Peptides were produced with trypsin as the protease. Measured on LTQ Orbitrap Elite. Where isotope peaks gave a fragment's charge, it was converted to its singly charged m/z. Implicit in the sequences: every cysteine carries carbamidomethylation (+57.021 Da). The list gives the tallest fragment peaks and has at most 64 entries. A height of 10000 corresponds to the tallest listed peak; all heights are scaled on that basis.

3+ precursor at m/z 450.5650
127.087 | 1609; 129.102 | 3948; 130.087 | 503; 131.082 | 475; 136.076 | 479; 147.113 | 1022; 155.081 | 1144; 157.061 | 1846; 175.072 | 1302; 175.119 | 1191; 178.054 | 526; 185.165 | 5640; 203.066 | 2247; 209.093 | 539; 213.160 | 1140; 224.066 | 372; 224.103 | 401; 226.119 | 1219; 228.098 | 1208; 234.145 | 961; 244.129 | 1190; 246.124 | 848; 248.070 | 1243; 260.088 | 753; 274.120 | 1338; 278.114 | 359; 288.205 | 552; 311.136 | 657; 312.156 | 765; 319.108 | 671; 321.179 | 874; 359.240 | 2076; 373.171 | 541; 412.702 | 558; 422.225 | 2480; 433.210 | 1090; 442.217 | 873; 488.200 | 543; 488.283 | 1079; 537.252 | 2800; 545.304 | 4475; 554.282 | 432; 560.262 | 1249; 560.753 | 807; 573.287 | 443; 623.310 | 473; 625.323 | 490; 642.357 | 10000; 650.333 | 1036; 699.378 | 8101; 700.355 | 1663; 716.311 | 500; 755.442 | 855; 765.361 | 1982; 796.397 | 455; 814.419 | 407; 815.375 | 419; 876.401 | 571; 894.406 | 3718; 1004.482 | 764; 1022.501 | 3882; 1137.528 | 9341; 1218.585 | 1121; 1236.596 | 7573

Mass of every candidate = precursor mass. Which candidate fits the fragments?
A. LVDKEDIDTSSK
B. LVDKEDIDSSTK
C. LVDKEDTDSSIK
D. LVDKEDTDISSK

A, which is LVDKEDIDTSSK. Tally of matched b and y ions: 13 for A, 11 for B, 9 for C and 11 for D.

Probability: 99%
Ions assigned:
147.113: y(1)
234.145: y(2)
321.179: y(3)
422.225: y(4)
537.252: y(5)
650.333: y(6)
765.361: y(7)
894.406: y(8)
1022.501: y(9)
1137.528: y(10)
1236.596: y(11)
213.160: b(2)
700.355: b(6)
129.102: y(1)-H2O
130.087: y(1)-NH3
876.401: y(8)-H2O
1004.482: y(9)-H2O
560.262: y(10)-H2O(2+)
560.753: y(10)-NH3(2+)
1218.585: y(11)-H2O
185.165: a(2)
157.061: internal-SS-H2O
175.072: internal-SS
244.129: internal-DK
373.171: internal-DKE
488.200: internal-DKED